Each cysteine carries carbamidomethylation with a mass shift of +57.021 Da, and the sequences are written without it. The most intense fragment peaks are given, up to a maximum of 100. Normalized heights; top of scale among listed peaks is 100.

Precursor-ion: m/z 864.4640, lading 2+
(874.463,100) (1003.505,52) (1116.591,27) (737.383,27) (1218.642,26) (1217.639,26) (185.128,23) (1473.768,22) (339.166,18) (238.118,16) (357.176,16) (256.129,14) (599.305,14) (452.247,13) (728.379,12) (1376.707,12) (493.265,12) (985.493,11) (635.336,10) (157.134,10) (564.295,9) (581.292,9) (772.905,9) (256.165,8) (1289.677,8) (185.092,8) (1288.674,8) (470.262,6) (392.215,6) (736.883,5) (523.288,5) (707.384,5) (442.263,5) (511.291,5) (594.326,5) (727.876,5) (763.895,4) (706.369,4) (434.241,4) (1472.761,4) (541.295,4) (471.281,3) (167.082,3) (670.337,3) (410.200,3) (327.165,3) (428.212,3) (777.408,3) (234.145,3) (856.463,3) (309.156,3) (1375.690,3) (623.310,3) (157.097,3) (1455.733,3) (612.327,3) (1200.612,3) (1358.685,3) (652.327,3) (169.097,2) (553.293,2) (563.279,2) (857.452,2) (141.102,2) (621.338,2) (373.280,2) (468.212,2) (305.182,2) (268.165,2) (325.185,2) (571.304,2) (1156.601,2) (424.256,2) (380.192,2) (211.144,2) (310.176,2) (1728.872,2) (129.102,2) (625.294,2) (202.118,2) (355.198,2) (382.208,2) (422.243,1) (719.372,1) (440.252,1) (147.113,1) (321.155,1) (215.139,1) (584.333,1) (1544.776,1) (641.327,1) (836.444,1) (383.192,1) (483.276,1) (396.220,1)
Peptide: ALAPSATIEPAAAATSASK
Confidence: 99%
Precursor error: +1.9 ppm | Backbone bonds with an ion: 16 of 18 | Neutral mass: 1726.913 Da | Residues whose order the peaks leave open: A1-L2, P4-S5
Identified fragments:
mz,ion
147.11,y1
234.15,y2
305.18,y3
392.22,y4
493.27,y5
564.30,y6
635.34,y7
706.37,y8
777.41,y9
874.46,y10
1003.51,y11
1116.59,y12
1217.64,y13
1288.67,y14
1472.76,y16
736.88,y16^2+
185.13,b2
256.17,b3
440.25,b5
511.29,b6
129.10,y1-18
985.49,y11-18
1200.61,y13-17
1358.69,y15-17
1455.73,y16-17
727.88,y16-18^2+
763.90,y17-17^2+
422.24,b5-18
594.33,b7-18
836.44,b9-18
157.13,a2
141.10,int. AP-28
157.10,int. PS-28
167.08,int. PS-18
169.10,int. AP
185.09,int. PS
215.14,int. TI
238.12,int. APS-18
256.13,int. APS
327.17,int. APSA
357.18,int. PSAT
382.21,int. PAAAA
470.26,int. PSATI
599.31,int. PSATIE
1218.64,y13 13C
1289.68,y14 13C

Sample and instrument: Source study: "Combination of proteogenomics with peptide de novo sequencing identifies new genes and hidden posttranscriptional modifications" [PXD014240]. Material from Sordaria macrospora was analysed. Recorded for this sample: strain: R19027 (wild type); genotype: wild type; genome: PRJNA391581; material: mycelium; time: 7 days; medium: BMM liquid medium; method: trypsin digestion, pH 8. The peptides result from digestion with trypsin.